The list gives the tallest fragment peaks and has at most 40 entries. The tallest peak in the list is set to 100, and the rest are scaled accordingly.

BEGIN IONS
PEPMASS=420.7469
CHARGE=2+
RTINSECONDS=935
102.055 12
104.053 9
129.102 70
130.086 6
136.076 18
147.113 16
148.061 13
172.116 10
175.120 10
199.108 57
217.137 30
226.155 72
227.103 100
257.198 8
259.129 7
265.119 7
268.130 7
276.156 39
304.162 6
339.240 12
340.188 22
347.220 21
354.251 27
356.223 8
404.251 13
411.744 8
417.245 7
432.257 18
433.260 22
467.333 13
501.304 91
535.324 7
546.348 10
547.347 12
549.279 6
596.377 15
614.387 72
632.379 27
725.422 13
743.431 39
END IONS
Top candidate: IPEPKEK (favoured, 80%); or PIEPKEK (outside chance, 15%)
Two adjacent residues could be the other way round.
Observed mass: 839.479 Da
Annotation (first sequence): 102.055 imm. E; 129.102 y1-H2O; 130.086 y1-NH3; 147.113 y1; 259.129 y2-NH3; 276.156 y2; 340.188 b3; 404.251 y3; 411.744 precursor-H2O²⁺; 501.304 y4

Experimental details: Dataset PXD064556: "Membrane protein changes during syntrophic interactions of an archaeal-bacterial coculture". The study's record names Nitratidesulfovibrio vulgaris str. Hildenborough and Methanococcus maripaludis S2. The study examines how membrane proteins change when the methanogenic archaeon Methanococcus maripaludis grows in syntrophic coculture with the bacterium Desulfovibrio vulgaris. Monocultures of each partner and cocultures were grown anaerobically in CCMA medium to stationary phase, in 5 biological replicates each, and analysed by label-free proteomics. Recorded for this sample: treatment: monoculture; material: whole cells; medium: CCMA medium, anaerobic, 37 °C; time: stationary phase. Proteins were proteolysed with trypsin. Spectra were recorded on Orbitrap Exploris 480 using HCD fragmentation.